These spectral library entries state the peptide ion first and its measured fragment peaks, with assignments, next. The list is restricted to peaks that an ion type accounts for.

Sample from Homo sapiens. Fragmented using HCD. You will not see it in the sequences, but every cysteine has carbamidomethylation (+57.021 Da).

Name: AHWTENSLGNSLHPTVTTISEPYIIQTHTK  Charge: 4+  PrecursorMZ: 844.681
110.072 21 immonium H
136.076 8 immonium Y
159.092 8 immonium W
181.109 13 a(2)
199.072 7 int(SE-H2O)
209.104 100 b(2)
217.082 11 int(SE)
233.129 40 int(PY-CO)
239.114 8 int(TH)
248.161 13 y(2)
261.124 45 int(PY)
374.208 19 int(PYI)
385.219 17 y(3)
395.183 40 b(3)
486.268 26 y(4)
496.232 9 b(4)
541.804 13 y(9)-H2O++
550.809 80 y(9)++
596.316 9 y(5)-H2O
597.303 10 y(5)-NH3
606.326 6 y(10)-H2O++
614.326 31 y(5)
625.274 8 b(5)
709.398 6 y(6)-H2O
724.338 7 b(13)++
727.411 69 y(6)
739.313 6 b(6)
822.484 6 y(7)-H2O
826.347 10 b(7)
840.496 49 y(7)
864.417 7 b(16)-NH3++
872.926 11 b(16)++
873.426 14 b(16)++ M+1
914.445 14 b(17)-H2O++
923.448 11 b(17)++
939.434 7 b(8)
964.968 30 b(18)-H2O++
973.973 17 b(18)++
1003.560 27 y(8)
1021.511 10 b(19)-H2O++
1022.011 13 b(19)-NH3++
1030.514 8 b(19)++
1065.026 18 b(20)-H2O++
1074.031 6 b(20)++
1074.531 8 b(20)++ M+1
1082.604 7 y(9)-H2O
1100.611 88 y(9)
1129.547 16 b(21)-H2O++
1138.552 17 b(21)++
1229.656 6 y(10)
1316.685 15 y(11)
1447.673 11 b(13)
Posterior probability: 99%

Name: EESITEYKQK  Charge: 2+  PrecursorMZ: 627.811
102.055 13 a(1)
129.102 52 y(1)-H2O
130.086 10 y(1)-NH3
136.075 7 immonium Y
147.113 12 y(1)
173.128 41 int(SI-CO)
201.123 8 int(SI)
217.081 3 int(ES)
231.097 80 a(2)
241.082 29 b(2)-H2O
257.161 18 y(2)-H2O
258.145 21 y(2)-NH3
259.092 30 b(2)
275.171 24 y(2)
284.160 5 int(SIT-H2O)
292.165 38 int(YK)
302.172 6 int(SIT)
328.114 40 b(3)-H2O
346.125 16 b(3)
385.255 4 y(3)-H2O
386.236 4 y(3)-NH3
394.160 15 int(TEY)
398.712 9 y(6)++
403.266 29 y(3)
420.225 7 int(YKQ)
431.213 11 int(ESIT)
441.197 5 b(4)-H2O
498.769 3 y(8)++
522.254 6 int(TEYK)
542.243 9 b(5)-H2O
566.330 38 y(4)
618.811 5 precursor-H2O++
677.364 7 y(5)-H2O
695.372 24 y(5)
778.409 5 y(6)-H2O
779.389 7 y(6)-NH3
796.418 100 y(6)
909.503 13 y(7)
996.535 38 y(8)
Posterior probability: 99%

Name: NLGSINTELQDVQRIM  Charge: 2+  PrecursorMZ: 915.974
200.139 83 a(2)
216.098 6 int(NT)
228.133 82 b(2)
285.155 24 b(3)
354.176 39 b(4)-H2O
372.187 43 b(4)
419.240 17 y(3)
467.260 22 b(5)-H2O
547.301 24 y(4)
646.369 18 y(5)
665.332 6 y(11)-NH3++
761.394 38 y(6)
811.396 6 b(8)-H2O
812.366 6 b(8)-NH3
829.404 10 b(8)
889.449 45 y(7)
1002.534 44 y(8)
1131.577 42 y(9)
1232.625 53 y(10)
1328.661 7 y(11)-H2O
1329.646 24 y(11)-NH3
1346.666 100 y(11)
1459.746 28 y(12)
1546.771 21 y(13)
1586.762 8 y(14)-NH3
1603.803 58 y(14)
Posterior probability: 99%

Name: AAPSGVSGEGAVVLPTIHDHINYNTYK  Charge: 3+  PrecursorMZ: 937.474
115.087 6 a(2)
129.103 7 y(1)-H2O
157.097 8 int(GV)
185.092 20 int(PS)
224.103 9 int(PSG-H2O)
228.134 6 int(IN)
242.114 21 int(PSG)
310.178 7 y(2)
341.182 32 int(PSGV)
384.189 8 b(5)
411.224 6 y(3)
428.215 13 int(PSGVS)
455.266 9 a(6)
483.262 19 b(6)
525.269 7 y(4)
652.806 9 y(10)++
688.330 6 y(5)
802.375 11 y(6)
808.398 33 y(13)++
808.900 38 y(13)++ M+1
864.939 20 y(14)++
890.119 100 y(25)+++
914.471 23 y(15)++
964.005 14 y(16)++
964.510 21 y(16)++ M+1
999.527 8 y(17)++
1028.039 27 y(18)++
1052.519 15 y(8)
1053.537 14 b(22)-NH3++
1092.557 10 y(19)++
1121.071 23 y(20)++
1155.574 6 y(21)-H2O++
1164.588 52 y(21)++
1167.547 8 y(9)
1214.133 7 y(22)++
1242.637 13 y(23)++
1286.166 11 y(24)++
1304.608 15 y(10)
1598.766 6 y(13)-NH3
1615.794 32 y(13)
1728.867 8 y(14)
Posterior probability: 99%

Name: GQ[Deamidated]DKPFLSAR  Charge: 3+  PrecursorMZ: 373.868
120.082 11 immonium F
158.094 7 y(1)-NH3
159.078 40 a(2)
175.120 26 y(1)
187.073 17 b(2)
217.135 10 int(PF-CO)
229.132 4 y(2)-NH3
244.131 11 int(DK)
245.130 10 int(PF)
246.158 13 y(2)
316.164 6 y(3)-NH3
333.190 90 y(3)
345.703 23 y(6)++
358.216 3 int(PFL)
409.751 5 y(7)++
428.266 3 y(4)-H2O
429.251 3 y(4)-NH3
446.276 37 y(4)
467.266 4 y(8)++
488.251 4 int(DKPF)
522.781 7 y(9)-H2O++
527.249 3 b(5)
593.345 19 y(5)
646.328 2 a(6)
656.310 4 b(6)-H2O
672.390 4 y(6)-H2O
673.373 4 y(6)-NH3
674.317 17 b(6)
690.398 100 y(6)
Posterior probability: 99%